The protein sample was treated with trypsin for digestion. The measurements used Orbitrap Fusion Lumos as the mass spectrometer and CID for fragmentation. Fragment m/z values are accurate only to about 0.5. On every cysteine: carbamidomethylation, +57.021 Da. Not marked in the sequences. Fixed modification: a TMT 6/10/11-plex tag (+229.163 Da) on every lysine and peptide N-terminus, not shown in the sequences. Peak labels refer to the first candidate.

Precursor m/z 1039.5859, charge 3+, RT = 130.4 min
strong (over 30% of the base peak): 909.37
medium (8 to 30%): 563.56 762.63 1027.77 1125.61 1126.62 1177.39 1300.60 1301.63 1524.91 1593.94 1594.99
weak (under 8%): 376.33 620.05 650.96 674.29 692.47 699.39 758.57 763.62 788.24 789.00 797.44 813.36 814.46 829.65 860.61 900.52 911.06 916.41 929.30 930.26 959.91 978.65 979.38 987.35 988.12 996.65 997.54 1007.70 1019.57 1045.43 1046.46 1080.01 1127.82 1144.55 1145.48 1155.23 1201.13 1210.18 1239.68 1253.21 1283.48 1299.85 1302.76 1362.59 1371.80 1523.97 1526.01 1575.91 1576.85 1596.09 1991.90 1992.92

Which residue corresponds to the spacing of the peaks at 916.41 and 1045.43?
Here the gap is 129.02, a match for glutamate (E) with its residue mass of 129.04.

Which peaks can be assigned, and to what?
699.39 is y4, 813.36 is y5, 1125.61 is y8, 563.56 is y8++, 1523.97 is y12, 762.63 is y12++, 909.37 is y15++, 829.65 is b5, 916.41 is b6, 1045.43 is b7, 1300.60 is b10, 1593.94 is b13, 1991.90 is b17, 996.65 is b17++, 1027.77 is y18-H2O++, 814.46 is y5 13C, 1126.62 is y8 13C, 1594.99 is b13 13C, 1992.92 is b17 13C

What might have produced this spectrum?
TQLWASEPGTPPVPTSLPSQNPILK
Probability correct: 99%

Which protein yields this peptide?
Serrate RNA effector molecule homolog (Srrt, Q99MR6), residues 534 to 558.

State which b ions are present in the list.
b5, b6, b7, b10, b13 and b17.